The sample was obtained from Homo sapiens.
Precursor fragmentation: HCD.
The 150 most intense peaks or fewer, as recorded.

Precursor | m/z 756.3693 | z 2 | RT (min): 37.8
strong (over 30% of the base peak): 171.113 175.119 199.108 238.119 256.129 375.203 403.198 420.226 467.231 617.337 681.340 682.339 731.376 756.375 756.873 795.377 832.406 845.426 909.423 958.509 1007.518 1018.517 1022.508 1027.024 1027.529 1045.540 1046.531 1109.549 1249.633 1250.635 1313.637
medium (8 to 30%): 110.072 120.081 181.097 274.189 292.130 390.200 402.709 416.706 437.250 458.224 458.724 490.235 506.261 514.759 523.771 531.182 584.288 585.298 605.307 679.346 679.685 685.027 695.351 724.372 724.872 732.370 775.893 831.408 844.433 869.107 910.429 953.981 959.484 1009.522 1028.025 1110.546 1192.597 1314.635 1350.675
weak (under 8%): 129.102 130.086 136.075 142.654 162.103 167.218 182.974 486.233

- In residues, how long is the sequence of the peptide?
  Residues: 13.

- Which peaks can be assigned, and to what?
  120.08 (imm(F)) | 136.08 (imm(Y)) | 171.11 (a2) | 175.12 (y1) | 181.10 (b2-H2O) | 199.11 (b2) | 238.12 (b3-H2O) | 256.13 (b3) | 274.19 (y2) | 292.13 (internal GFS) | 375.20 (a4) | 403.20 (b4) | 420.23 (y3-NH3) | 437.25 (y3) | 490.24 (b5) | 584.29 (y4) | 617.34 (y5-CH4SO) | 681.34 (y5) | 682.34 (y5 M+1) | 724.37 (p-CH4SO 2+) | 724.87 (p-CH4SO 2+ M+1) | 795.38 (y6) | 831.41 (b8) | 845.43 (y7-CH4SO) | 909.42 (y7) | 910.43 (y7 M+1) | 958.51 (y8-CH4SO) | 1022.51 (y8) | 1045.54 (y9-CH4SO) | 1109.55 (y9) | 1110.55 (y9 M+1) | 1249.63 (y11-CH4SO) | 1250.64 (y11-CH4SO M+1) | 1313.64 (y11) | 1314.64 (y11 M+1) | 1350.68 (y12-CH4SO)

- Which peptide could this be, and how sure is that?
  PTGFSLNNPM[Oxidation]YVR
Match confidence: 99%

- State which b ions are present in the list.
  b2, b3, b4, b5 and b8.

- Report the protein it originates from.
  Stabilizer of axonemal microtubules 4 (SAXO4, Q7Z5V6), residues 318 to 330.